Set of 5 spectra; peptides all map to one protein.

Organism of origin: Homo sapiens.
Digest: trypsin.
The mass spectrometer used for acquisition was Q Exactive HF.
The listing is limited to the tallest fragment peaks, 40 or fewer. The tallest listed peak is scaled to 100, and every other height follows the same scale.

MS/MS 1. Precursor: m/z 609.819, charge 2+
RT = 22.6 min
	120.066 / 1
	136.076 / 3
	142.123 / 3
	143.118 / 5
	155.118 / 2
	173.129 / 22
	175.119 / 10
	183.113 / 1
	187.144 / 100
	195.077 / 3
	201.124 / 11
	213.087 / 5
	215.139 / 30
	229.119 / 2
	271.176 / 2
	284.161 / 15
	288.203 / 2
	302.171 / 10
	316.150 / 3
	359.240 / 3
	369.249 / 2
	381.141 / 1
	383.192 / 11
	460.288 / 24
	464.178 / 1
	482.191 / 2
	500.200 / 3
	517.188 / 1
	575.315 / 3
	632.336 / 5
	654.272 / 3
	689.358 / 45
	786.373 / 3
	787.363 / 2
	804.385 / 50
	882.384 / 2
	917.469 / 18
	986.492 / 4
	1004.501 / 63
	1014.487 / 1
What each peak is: y1 +R (175.119), y2 +I (288.203), y3 +A (359.240), y4 +T (460.288), y5 +D (575.315), y6 +G (632.336), y7 +G (689.358), y8 +D (804.385), y9 +L (917.469), y10 +S (1004.501), b2 +TL (215.139), b3 +S (302.171), y2-NH3 (271.176), y8-H2O (786.373), y8-NH3 (787.363), y10-H2O (986.492), b3-H2O (284.161), a2 (187.144), int LS-CO (173.129), int LS-H2O (183.113), int LS (201.124), int LD (229.119), int SLD (316.150)
Putative peptide: TLSLDGGDTAIR (confident)

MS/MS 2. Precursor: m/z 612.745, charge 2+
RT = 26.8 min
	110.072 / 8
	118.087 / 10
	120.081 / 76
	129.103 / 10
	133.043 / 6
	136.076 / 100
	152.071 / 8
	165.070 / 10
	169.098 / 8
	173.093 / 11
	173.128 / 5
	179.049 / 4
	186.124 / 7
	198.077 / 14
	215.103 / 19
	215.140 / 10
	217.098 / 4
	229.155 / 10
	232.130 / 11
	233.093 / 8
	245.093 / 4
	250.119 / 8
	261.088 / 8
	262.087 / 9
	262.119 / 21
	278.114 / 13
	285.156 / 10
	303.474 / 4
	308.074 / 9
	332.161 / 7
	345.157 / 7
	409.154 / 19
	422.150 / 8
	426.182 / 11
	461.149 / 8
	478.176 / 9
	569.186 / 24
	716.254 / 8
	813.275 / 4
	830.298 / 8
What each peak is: y1 +V (118.087), y2 +N (232.130), b2 +FN (262.119), b3 +M[Oxidation] (409.154), b4 +C[Carbamidomethyl] (569.186), b5 +F (716.254), b6 +N (830.298), y2-NH3 (215.103), b2-NH3 (245.093), b3-CH4SO (345.157), b6-NH3 (813.275), int NY-CO (250.119), int NM[Oxidation] (262.087), int NY (278.114), int M[Oxidation]C[Carbamidomethyl] (308.074), int C[Carbamidomethyl]FN (422.150), imm. F (120.081), imm. C(cam) (133.043), imm. Y (136.076)
Putative peptide: FNM[Oxidation]C[Carbamidomethyl]FNYNV (confident)

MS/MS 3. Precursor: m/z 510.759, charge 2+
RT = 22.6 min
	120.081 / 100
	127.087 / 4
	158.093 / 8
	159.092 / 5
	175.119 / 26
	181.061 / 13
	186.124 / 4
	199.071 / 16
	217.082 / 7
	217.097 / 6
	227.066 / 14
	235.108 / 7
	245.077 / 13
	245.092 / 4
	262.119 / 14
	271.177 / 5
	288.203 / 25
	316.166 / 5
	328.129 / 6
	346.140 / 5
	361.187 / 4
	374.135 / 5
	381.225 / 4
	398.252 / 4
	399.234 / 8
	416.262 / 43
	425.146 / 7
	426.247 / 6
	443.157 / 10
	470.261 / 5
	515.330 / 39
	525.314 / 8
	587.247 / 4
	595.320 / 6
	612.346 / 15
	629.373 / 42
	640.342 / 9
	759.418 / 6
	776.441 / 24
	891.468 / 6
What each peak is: y1 +R (175.119), y2 +L (288.203), y3 +Q (416.262), y4 +V (515.330), y5 +N (629.373), y6 +F (776.441), y7 +D (891.468), b2 +ED (245.077), y1-NH3 (158.093), y2-NH3 (271.177), y3-H2O (398.252), y3-NH3 (399.234), y5-NH3 (612.346), y6-NH3 (759.418), b2-H2O (227.066), b3-H2O (374.135), b5-H2O (587.247), a2 (217.082), int FN (262.119), int FNV (361.187), imm. F (120.081)
Putative peptide: EDFNVQLR (confident)

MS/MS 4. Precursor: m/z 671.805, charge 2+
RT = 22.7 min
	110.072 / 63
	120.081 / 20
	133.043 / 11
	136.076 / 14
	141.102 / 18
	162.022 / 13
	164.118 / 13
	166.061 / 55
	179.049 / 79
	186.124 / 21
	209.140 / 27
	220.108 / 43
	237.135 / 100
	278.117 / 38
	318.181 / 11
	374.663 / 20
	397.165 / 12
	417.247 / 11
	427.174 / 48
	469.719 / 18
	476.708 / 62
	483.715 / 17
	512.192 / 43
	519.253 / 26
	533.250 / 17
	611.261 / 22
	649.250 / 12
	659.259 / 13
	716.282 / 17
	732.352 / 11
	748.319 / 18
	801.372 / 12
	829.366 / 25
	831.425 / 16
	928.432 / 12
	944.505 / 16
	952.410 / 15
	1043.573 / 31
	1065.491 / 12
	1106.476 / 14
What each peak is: y1 +C[Carbamidomethyl] (179.049), y2 +V (278.117), y6 (732.352), y7 +V (831.425), y9 +C[Carbamidomethyl]D (1106.476), b2 +VH (237.135), b3 +C[Carbamidomethyl] (397.165), b4 +D (512.192), b5 +V (611.261), b6 +H (748.319), b6 2+ (374.663), b8 +FG (952.410), b8 2+ (476.708), b9 +L (1065.491), b9 2+ (533.250), y8-H2O (928.432), a2 (209.140), int FGL (318.181), int FGLV (417.247), imm. H (110.072), imm. F (120.081), imm. C(cam) (133.043)
Putative peptide: VHC[Carbamidomethyl]DVHFGLVC[Carbamidomethyl] (confident)

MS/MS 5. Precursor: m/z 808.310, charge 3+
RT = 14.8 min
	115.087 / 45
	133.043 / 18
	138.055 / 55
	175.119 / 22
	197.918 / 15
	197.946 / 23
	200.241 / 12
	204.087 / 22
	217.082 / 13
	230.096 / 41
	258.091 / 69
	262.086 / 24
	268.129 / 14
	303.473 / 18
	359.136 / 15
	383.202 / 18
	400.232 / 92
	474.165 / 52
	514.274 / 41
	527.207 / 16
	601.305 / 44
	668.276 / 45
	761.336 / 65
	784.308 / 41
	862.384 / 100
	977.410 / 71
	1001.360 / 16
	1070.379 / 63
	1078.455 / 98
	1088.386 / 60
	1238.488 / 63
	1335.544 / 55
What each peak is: y1 +R (175.119), y3 +PQ (400.232), y4 +N (514.274), y5 +S (601.305), y6 +C[Carbamidomethyl] (761.336), y7 +T (862.384), y8 +D (977.410), y9 +T (1078.455), y10 +C[Carbamidomethyl] (1238.488), y11 +P (1335.544), y11 2+ (668.276), b2 +NM[Oxidation] (262.086), b4 +QH (527.207), b6 +QE (784.308), b8 +C[Carbamidomethyl]G (1001.360), b9 +S (1088.386), y3-NH3 (383.202), b9-H2O (1070.379), int TD (217.082), int PC[Carbamidomethyl]-CO (230.096), int PC[Carbamidomethyl] (258.091), int PC[Carbamidomethyl]T (359.136), int PC[Carbamidomethyl]TD (474.165), imm. C(cam) (133.043)
Putative peptide: NM[Oxidation]QHQEC[Carbamidomethyl]GSPC[Carbamidomethyl]TDTC[Carbamidomethyl]SNPQR (confident)

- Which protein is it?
  Mucin-5B (MUC5B, Q9HC84).